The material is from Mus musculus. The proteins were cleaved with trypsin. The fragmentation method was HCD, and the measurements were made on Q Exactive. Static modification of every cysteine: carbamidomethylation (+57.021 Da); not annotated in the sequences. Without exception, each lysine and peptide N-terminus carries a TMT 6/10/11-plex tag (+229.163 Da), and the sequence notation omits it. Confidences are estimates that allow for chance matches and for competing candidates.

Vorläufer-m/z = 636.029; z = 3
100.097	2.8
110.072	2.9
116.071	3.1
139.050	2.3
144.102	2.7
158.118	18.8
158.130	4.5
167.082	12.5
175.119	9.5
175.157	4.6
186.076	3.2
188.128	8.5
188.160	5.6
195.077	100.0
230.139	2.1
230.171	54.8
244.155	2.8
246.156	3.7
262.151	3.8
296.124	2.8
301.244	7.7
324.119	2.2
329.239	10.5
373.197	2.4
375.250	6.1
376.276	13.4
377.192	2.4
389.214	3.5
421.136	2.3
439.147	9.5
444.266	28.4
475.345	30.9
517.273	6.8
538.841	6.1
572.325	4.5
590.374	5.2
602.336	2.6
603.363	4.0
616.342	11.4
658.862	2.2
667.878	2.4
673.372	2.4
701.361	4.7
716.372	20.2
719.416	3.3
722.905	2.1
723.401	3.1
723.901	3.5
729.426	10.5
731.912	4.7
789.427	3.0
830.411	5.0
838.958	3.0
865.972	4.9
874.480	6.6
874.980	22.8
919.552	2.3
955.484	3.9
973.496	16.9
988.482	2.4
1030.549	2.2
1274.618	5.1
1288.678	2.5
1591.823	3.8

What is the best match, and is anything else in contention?
1. VDQEEKEDVK - 99%

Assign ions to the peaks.
- 376.276: y1
- 475.345: y2
- 590.374: y3
- 719.416: y4
- 538.841: y5++
- 603.363: y6++
- 667.878: y7++
- 731.912: y8++
- 789.427: y9++
- 329.239: b1
- 444.266: b2
- 572.325: b3
- 701.361: b4
- 830.411: b5
- 658.862: b7++
- 716.372: b8++
- 722.905: y8-H2O++
- 723.401: y8-NH3++
- 301.244: a1
- 673.372: a4
- 602.336: int KED
- 230.171: whole tag
- 723.901: y8-NH3++ M+1

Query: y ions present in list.
y1, y2, y3, y4, y5, y6, y7, y8 and y9.

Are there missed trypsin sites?
The peptide has 1, after K6.

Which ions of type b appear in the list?
b1, b2, b3, b4, b5, b7 and b8.

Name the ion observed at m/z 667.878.
Peak at m/z 667.878, assigned y7++: the last 7 residues (EEKEDVK), charge 2+.